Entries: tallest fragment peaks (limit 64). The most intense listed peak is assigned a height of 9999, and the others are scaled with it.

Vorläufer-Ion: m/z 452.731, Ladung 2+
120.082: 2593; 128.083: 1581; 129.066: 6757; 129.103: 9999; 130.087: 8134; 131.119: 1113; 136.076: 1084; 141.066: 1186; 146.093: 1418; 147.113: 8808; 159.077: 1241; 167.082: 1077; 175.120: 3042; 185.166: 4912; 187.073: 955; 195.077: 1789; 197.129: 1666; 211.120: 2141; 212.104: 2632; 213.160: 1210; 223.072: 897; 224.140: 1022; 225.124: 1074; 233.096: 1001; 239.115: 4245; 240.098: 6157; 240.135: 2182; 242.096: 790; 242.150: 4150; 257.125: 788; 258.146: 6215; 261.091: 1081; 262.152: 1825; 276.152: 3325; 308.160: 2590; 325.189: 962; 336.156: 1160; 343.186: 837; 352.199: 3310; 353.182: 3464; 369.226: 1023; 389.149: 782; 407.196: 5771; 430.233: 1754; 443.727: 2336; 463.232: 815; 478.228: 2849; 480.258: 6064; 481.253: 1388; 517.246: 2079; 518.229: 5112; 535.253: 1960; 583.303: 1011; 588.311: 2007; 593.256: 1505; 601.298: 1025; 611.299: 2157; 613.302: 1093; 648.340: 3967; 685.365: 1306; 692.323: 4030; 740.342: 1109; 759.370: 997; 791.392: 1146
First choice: QQLQMEK [firm, 99%]
Formula: C37H65N11O13S; Calculated monoisotopic mass: 903.4484 Da; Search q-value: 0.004; Protein's organism: Homo sapiens; Specificity: one end was not made by the enzyme; Order not fixed by the main ion series: none
Identified fragments:
129.10 y1-18
130.09 y1-17
147.11 y1
233.10 int ME-28
239.12 b2-18
240.10 b2-17
242.15 int QL
257.13 b2
258.15 y2-18
261.09 int ME
276.15 y2
352.20 b3-18
353.18 b3-17
389.15 int QME
407.20 y3
443.73 precursor-18^2
480.26 b4-18
517.25 y4-18
518.23 y4-17
535.25 y4
611.30 b5-18
648.34 y5
740.34 b6-18
759.37 y6-17

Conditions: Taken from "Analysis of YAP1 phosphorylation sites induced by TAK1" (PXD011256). The biological material was derived from Homo sapiens. Experimental condition: strain: HEK293T; material: cells; genotype: Flag-YAP with HA-TAK1 overexpression; extract: anti-Flag immunoprecipitate (YAP). The sample was digested using trypsin. The fragmentation method was HCD, and the measurements were made on LTQ Orbitrap Elite.